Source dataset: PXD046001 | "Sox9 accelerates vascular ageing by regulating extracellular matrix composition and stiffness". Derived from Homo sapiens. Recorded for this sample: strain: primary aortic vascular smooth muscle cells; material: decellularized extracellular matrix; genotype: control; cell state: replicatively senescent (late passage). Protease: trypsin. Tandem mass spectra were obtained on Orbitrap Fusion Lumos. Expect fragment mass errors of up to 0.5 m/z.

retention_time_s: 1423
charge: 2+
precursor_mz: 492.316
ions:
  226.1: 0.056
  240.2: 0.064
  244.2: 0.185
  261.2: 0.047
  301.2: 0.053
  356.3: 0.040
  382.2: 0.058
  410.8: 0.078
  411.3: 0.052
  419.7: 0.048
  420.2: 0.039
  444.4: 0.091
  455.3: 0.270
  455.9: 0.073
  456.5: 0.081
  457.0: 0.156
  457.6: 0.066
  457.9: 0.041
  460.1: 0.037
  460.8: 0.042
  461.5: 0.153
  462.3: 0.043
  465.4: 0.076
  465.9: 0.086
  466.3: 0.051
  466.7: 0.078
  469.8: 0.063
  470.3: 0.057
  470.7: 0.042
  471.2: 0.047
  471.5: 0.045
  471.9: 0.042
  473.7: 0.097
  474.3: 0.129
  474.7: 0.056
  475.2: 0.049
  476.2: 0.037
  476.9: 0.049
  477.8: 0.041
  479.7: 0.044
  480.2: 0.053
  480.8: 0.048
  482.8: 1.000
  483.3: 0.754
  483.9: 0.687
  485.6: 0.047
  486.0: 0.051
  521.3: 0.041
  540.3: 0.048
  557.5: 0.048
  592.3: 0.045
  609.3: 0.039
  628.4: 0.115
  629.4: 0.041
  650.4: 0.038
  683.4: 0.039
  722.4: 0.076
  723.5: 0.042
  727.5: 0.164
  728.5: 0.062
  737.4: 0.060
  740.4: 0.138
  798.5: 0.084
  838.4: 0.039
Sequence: [Carbamidomethyl]-KAVAISLPK
Confidence in the match: 0.45
Lower-ranked matches: K[Carbamidomethyl]AVAISLPK 0.45
The peaks do not settle the modification site.
Species: Homo sapiens
Peak identities, taking the likeliest candidate: 244.2 is y2 +PK; 444.4 is y4 +SL; 557.5 is y5 +I; 628.4 is y6 +A; 727.5 is y7 +V; 798.5 is y8 +A; 356.3 is b3 +[Carbamidomethyl]-KAV; 740.4 is b7; 226.1 is y2-18; 240.2 is b2-17; 609.3 is b6-18; 722.4 is b7-18; 482.8 is p-18^2; 629.4 is y6 isotope; 728.5 is y7 isotope